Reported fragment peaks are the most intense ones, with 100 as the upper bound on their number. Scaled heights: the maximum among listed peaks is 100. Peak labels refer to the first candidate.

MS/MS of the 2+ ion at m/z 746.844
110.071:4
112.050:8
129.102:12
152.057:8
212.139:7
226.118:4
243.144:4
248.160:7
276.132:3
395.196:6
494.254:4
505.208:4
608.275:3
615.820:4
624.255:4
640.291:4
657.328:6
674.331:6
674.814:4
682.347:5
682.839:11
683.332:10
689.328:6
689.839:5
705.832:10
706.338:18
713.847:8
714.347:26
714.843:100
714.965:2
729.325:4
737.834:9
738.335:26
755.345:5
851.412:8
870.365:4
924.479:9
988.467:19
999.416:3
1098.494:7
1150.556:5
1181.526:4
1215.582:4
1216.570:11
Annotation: 248.16 = y2 +TK | 395.20 = y3 +M[+15.9949] | 738.34 = y6 +DEV | 851.41 = y7 +I | 988.47 = y8 +H | 615.82 = y10++ +NK | 689.33 = y11++ +M[+15.9949] | 505.21 = b4 | 755.35 = b6 +HI | 870.37 = b7 +D | 999.42 = b8 +E | 1098.49 = b9 +V | 129.10 = y1-H2O | 674.33 = y6-CH4SO | 924.48 = y8-CH4SO | 657.33 = y11-CH4SO++ | 624.26 = b5-H2O | 1181.53 = b10-CH4SO | 714.84 = precursor-CH4SO++ | 737.83 = precursor-H2O++ | 110.07 = immonium H
Best match: DM[+15.9949]NKHIDEVM[+15.9949]TK
Reliability: 0.99
Other contenders: none in contention
Elemental formula: C60H101N17O23S2
Calculated monoisotopic mass: 1491.6698 Da
Explained intensity: 60%
Bond coverage: 9 of 11
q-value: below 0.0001
Protein: Inosine-5'-monophosphate dehydrogenase (guaB, A0A139LT80)
Order not shown by the fragments: N3-K4, T11-K12

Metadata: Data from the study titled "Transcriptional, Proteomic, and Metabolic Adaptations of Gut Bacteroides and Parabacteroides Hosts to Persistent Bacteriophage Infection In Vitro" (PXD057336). Proteins were digested with trypsin. Precursors were fragmented using HCD; instrument: Orbitrap Exploris 480.